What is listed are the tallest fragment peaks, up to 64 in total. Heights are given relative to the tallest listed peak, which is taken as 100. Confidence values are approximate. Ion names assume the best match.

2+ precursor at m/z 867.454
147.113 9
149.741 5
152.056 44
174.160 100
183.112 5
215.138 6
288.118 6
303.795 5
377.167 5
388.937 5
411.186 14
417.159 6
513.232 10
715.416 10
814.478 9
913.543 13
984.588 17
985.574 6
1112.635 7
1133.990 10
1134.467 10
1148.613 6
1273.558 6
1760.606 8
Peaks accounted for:
147.113,y1
715.416,y7
814.478,y8
913.543,y9
984.588,y10
1112.635,y11
Peptide call: LC(+57.02)GSGFQAVVNAAQAIK (0.90)
Chemical formula: C75H124N22O23S | Explained intensity: 20% | Bond coverage: 6 of 16 | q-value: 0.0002 | Taxon: Caenorhabditis elegans | Precursor neutral mass: 1732.893 Da | Order taken from the database: L1-F6, N11-I16

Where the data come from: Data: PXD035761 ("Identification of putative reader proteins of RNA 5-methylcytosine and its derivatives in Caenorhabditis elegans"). Source organism: Caenorhabditis elegans. Sample details: material: whole worm lysate, RNA bait pulldown; time: gravid adult; medium: NGM plates with E. coli HB101. Protein cleavage by trypsin. MS/MS acquired on Q Exactive. Charge deconvolution was applied to those fragments whose charge was readable.